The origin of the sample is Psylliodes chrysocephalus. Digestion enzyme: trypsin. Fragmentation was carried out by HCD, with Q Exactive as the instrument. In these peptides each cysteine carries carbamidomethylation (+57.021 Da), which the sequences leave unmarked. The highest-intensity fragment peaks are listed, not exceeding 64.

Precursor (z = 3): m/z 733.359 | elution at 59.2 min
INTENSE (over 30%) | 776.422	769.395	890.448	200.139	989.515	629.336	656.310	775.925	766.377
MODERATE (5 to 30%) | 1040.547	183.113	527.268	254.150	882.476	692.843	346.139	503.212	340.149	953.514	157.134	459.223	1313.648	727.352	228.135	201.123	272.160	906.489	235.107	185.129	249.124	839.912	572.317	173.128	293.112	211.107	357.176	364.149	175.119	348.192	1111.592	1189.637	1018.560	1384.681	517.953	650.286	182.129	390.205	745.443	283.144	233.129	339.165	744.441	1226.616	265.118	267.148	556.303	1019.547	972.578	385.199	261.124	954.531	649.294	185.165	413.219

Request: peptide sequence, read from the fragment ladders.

The 3+ precursor ion, m/z 733.359, has neutral mass 2197.055 Da.

y-ion series, C-terminus onward, starting at 19.018 (water plus a proton):
y1 175.119: +156.101 = R
y3 390.205: +215.086 = a gap that fits N + T, or Q + S (order open)
y4 527.268: +137.063 = H
y5 656.310: +129.042 = E
y6 769.395: +113.085 = L/I
y7 882.476: +113.081 = L/I
y8 953.514: +71.038 = A
y9 1040.547: +87.033 = S
y10 1111.592: +71.045 = A
y11 1226.616: +115.024 = D
y12 1313.648: +87.032 = S
y13 1384.681: +71.033 = A
Between the last y ion and the whole peptide (MH+): 813.38 = residues not identified by this step

b series, reading in from the N-terminus, initial value a proton (1.007):
b2 228.135: +227.128 = a gap that fits A + R, or L/I + N, or Q + V (order open)
b3 357.176: +129.041 = E

Between the cleavages of b 357.176 and y 1384.681, by the precursor mass: 457.21 = residues not identified by this step

Reading, N- to C-terminus: [227.128 Da]E[457.21 Da]ASDASALLEH[215.086 Da]R (unresolved stretches are given as masses). Any L could be I.

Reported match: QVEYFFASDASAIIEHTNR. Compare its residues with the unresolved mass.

227.128 Da is QV, whose residues add up to 227.127.
457.21 Da is YFF, whose residues add up to 457.200.
215.086 Da is TN, whose residues add up to 215.091.
The peptide's calculated mass is 2197.044 Da.

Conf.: 99%
Assigned peaks: {"175.119": "y1 +R", "390.205": "y3 +TN", "527.268": "y4 +H", "656.310": "y5 +E", "769.395": "y6 +I", "385.199": "y6++", "882.476": "y7 +I", "953.514": "y8 +A", "1040.547": "y9 +S", "1111.592": "y10 +A", "1226.616": "y11 +D", "1313.648": "y12 +S", "1384.681": "y13 +A", "692.843": "y13++", "766.377": "y14++ +F", "839.912": "y15++ +F", "228.135": "b2 +QV", "357.176": "b3 +E", "211.107": "b2-NH3", "339.165": "b3-H2O", "340.149": "b3-NH3", "503.212": "b4-NH3", "649.294": "b5-H2O", "650.286": "b5-NH3", "200.139": "a2", "727.352": "precursor-H2O+++", "157.134": "AI-CO internal", "185.129": "AI internal", "254.150": "SAI-H2O internal", "265.118": "EY-CO internal", "272.160": "SAI internal", "293.112": "EY internal"}